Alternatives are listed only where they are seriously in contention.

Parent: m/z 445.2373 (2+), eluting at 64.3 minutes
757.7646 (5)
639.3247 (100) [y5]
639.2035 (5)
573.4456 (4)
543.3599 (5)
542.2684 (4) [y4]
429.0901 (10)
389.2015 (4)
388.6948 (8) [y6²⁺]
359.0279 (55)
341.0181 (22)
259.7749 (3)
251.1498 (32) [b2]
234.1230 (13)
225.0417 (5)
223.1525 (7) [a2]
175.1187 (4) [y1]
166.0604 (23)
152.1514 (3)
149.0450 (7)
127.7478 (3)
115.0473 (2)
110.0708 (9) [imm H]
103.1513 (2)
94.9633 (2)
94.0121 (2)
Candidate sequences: {"IHPYGFR": "probable"}
PTMs: none; Theoretical neutral mass: 888.4606 Da; Share of listed intensity explained: 48%; Backbone bonds with an ion: 4 of 6; Protein: Small ribosomal subunit protein uS3 (rpsC, A0A0D8FWT4); Organism: Ferrimicrobium acidiphilum; Neutral mass: 888.460 Da; Order not fixed by the main ion series: Y4-F6

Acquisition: Taxon: Ferrimicrobium acidiphilum DSM 19497. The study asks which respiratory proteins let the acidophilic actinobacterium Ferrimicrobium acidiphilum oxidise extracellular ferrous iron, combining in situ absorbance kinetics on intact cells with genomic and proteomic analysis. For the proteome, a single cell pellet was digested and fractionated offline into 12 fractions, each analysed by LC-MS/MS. Conditions of this sample: strain: DSM 19497; material: cells. Digestion enzyme: trypsin. Fragmentation was carried out by HCD, with Orbitrap Fusion as the instrument.